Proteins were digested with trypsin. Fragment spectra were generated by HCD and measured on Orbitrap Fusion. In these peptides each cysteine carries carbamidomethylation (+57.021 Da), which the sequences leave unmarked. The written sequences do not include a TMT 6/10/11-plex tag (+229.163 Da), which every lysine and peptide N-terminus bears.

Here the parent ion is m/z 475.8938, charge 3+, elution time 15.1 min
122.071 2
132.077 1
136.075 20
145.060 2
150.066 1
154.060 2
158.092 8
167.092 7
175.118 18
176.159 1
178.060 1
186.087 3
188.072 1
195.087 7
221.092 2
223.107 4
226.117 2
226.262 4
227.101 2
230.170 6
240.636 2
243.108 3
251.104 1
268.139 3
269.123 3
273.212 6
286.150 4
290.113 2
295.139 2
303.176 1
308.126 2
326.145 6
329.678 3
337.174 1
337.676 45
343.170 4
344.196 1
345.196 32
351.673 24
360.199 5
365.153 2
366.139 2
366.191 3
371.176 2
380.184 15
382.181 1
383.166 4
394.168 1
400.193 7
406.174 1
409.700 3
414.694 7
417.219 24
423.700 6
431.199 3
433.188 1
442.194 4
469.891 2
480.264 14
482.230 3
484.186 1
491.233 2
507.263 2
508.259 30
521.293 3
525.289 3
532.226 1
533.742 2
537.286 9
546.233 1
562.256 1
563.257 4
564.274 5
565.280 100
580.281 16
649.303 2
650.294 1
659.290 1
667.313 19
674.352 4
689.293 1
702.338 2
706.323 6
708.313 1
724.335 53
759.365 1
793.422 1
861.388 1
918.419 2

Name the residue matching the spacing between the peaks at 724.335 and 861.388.
The peaks are 137.053 apart, matching histidine (H) with residue mass 137.059.

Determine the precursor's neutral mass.
Using (m/z − 1.00728) × 3, the mass is 1424.660 Da.

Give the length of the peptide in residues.
11 residues long.

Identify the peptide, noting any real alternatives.
DYGHGSYGGQR 0.99

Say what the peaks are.
175.118 y(1) +R, 303.176 y(2) +Q, 360.199 y(3) +G, 417.219 y(4) +G, 580.281 y(5) +Y, 667.313 y(6) +S, 724.335 y(7) +G, 861.388 y(8) +H, 431.199 y(8)++, 918.419 y(9) +G, 345.196 b(1) +D, 508.259 b(2) +Y, 565.280 b(3) +G, 702.338 b(4) +H, 351.673 b(4)++, 759.365 b(5) +G, 380.184 b(5)++, 423.700 b(6)++ +S, 533.742 b(8)++ +YG, 562.256 b(9)++ +G, 158.092 y(1)-NH3, 286.150 y(2)-NH3, 343.170 y(3)-NH3, 400.193 y(4)-NH3, 563.257 y(5)-NH3, 649.303 y(6)-H2O, 650.294 y(6)-NH3, 706.323 y(7)-H2O, 371.176 b(5)-H2O++, 414.694 b(6)-H2O++, 480.264 a(2), 537.286 a(3), 469.891 precursor-H2O+++, 145.060 GS internal, 167.092 GH-CO internal, 186.087 GQ internal, 195.087 GH internal, 221.092 YG internal, 223.107 SY-CO internal, 243.108 GGQ internal, 251.104 SY internal, 290.113 GSY-H2O internal, 308.126 GSY internal, 406.174 YGGQ internal, 136.075 imm(Y), 230.170 intact tag

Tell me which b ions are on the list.
b1, b2, b3, b4, b5, b6, b8 and b9.